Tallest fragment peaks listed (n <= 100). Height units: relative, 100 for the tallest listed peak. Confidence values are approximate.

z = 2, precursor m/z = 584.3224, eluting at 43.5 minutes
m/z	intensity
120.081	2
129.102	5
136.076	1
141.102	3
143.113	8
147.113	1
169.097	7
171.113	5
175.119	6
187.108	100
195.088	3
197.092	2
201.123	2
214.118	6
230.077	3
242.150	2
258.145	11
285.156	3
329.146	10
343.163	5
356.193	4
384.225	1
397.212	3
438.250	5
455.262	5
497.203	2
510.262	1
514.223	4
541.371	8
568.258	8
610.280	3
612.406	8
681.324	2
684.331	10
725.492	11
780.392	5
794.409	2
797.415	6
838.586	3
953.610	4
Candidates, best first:
1) AVANVNDIIAPA | 99%
Modifications: none
Molecular formula: C51H86N14O17
Monoisotopic mass: 1166.6295 Da
Cleavages seen: 8 of 11
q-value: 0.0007
Cleavage: one end was not made by the enzyme
Order taken from the database: A1-V2, N6-D7, P11-A12
Explained peaks: 169.10 is y2-18, 171.11 is b2, 187.11 is y2, 214.12 is internal-NV, 230.08 is internal-ND, 242.15 is b3, 258.15 is y3, 285.16 is internal-VAN, 329.15 is internal-VND, 343.16 is internal-NDI, 356.19 is b4, 384.23 is internal-VANV, 455.26 is b5, 684.33 is b7, 780.39 is b8-17, 797.42 is b8

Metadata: The enzyme used for digestion was trypsin.